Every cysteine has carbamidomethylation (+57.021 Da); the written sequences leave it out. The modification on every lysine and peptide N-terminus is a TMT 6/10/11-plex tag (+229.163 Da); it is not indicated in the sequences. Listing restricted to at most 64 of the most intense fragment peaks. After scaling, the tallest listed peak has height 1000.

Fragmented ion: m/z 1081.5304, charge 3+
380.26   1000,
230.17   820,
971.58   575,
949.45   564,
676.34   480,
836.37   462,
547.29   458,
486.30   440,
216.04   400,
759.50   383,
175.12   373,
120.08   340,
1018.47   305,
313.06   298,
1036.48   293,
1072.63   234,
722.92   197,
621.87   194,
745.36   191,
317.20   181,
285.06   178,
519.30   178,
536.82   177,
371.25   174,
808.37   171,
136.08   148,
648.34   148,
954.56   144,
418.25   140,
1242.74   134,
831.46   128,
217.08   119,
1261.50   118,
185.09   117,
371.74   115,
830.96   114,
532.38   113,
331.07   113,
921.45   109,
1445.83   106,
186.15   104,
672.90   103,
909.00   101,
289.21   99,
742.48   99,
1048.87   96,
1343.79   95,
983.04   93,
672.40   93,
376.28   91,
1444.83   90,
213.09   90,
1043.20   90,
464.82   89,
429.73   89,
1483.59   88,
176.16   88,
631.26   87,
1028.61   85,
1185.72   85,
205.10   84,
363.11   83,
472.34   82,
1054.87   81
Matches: {"STEECLSY(ph)FGVSETTGLTPDQVKR": 0.98}
Elemental formula: C131[13C]8H223N32[15N]2O50PS | Precursor error: +2.3 ppm | Bonds covered: 19 of 23 | Protein: Sarcoplasmic/endoplasmic reticulum calcium ATPase 1 (Atp2a1, Q8R429) | Species: Mus musculus | Neutral mass: 3241.569 Da | Order taken from the database: Y8-F9, S12-E13, P19-D20, Q21-V22
Annotation:
380.26   1000 y4++,
230.17   820 intact tag,
971.58   575 y6,
949.45   564 b6,
676.34   480 b4,
836.37   462 b5,
547.29   458 b3,
486.30   440 y6++,
216.04   400 imm. Y(ph),
759.50   383 y4,
175.12   373 y1,
120.08   340 imm. F,
1018.47   305 b7-H2O,
313.06   298 internal SY(ph)-H2O,
1036.48   293 b7,
1072.63   234 y7,
722.92   197 y11++,
621.87   194 y9++,
745.36   191 unknown,
317.20   181 b1,
285.06   178 unknown,
519.30   178 a3,
536.82   177 y7++,
371.25   174 unknown,
808.37   171 a5,
136.08   148 imm. Y,
648.34   148 a4,
954.56   144 y6-NH3,
418.25   140 b2,
1242.74   134 y9,
831.46   128 y13++ M+1,
217.08   119 internal SE,
1261.50   118 b8-H2O,
185.09   117 internal PD-CO,
371.74   115 y4-NH3++,
830.96   114 y13++,
532.38   113 y2,
331.07   113 internal SY(ph),
921.45   109 a6,
1445.83   106 y11 M+1,
186.15   104 unknown,
672.90   103 y10++ M+1,
909.00   101 y15++,
289.21   99 a1,
742.48   99 y4-NH3,
1048.87   96 parent-H3PO4+++,
1343.79   95 y10,
983.04   93 unknown,
672.40   93 y10++,
376.28   91 unknown,
1444.83   90 y11,
213.09   90 internal PD,
1043.20   90 unknown,
464.82   89 unknown,
429.73   89 unknown,
1483.59   88 b10,
176.16   88 unknown,
631.26   87 unknown,
1028.61   85 unknown,
1185.72   85 y8,
205.10   84 internal FG,
363.11   83 unknown,
472.34   82 unknown,
1054.87   81 unknown

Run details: The sample derives from Mus musculus. Experimental condition: strain: C57BL/6 background; material: tibialis anterior muscle; health: mixed: healthy and Duchenne muscular dystrophy models; multiplexed genotypes: wild type, mdx, mdx52 (3 mice each); fraction: IEF fraction 11. Digestion enzyme: trypsin. Acquisition: HCD on Q Exactive.